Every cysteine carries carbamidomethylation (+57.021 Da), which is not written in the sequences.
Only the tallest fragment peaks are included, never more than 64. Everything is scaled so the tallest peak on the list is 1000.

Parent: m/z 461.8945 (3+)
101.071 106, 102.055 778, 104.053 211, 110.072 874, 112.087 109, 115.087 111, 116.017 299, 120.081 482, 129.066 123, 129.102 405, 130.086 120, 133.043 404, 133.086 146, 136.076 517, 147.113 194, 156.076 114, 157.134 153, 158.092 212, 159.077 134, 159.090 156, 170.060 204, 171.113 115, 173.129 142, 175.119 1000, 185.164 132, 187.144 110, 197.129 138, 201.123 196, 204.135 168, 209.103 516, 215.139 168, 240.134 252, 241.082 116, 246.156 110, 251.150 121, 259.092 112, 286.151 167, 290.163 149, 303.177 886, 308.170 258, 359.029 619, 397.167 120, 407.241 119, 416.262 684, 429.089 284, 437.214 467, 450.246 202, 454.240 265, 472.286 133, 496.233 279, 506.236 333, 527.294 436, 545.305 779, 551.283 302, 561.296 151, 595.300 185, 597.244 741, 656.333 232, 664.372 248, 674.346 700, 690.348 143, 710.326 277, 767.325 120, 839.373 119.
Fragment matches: 175.119 (y1), 246.156 (y2), 303.177 (y3), 416.262 (y4), 545.305 (y5), 674.346 (y6), 209.103 (b2), 308.170 (b3), 437.214 (b4), 597.244 (b5), 710.326 (b6), 839.373 (b7), 158.092 (y1-NH3), 286.151 (y3-NH3), 527.294 (y5-H2O), 656.333 (y6-H2O), 290.163 (b3-H2O), 101.071 (internal GA-CO), 129.066 (internal GA), 171.113 (internal AV), 241.082 (internal EE-H2O), 259.092 (internal EE), 102.055 (immonium E), 110.072 (immonium H), 112.087 (immonium R-NH3), 133.043 (immonium C(cam))
Possible sequences:
1. HAVECLEELGAR | firm, 99%
Formula: C57H94N18O20S | Precursor mass error: +0.3 ppm | Intensity explained: 56% | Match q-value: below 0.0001 | Protein's organism: Myxococcus xanthus | Measured neutral mass: 1382.662 Da

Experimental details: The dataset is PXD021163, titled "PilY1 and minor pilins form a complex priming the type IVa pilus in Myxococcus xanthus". Origin (species): Myxococcus xanthus DK 1622. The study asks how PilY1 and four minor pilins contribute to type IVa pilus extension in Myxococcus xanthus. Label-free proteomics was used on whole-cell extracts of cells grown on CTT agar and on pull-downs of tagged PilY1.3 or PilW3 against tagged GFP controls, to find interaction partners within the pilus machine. Recorded for this sample: strain: DK1622 derivative. enzyme=trypsin. The mass spectrometer was Q Exactive.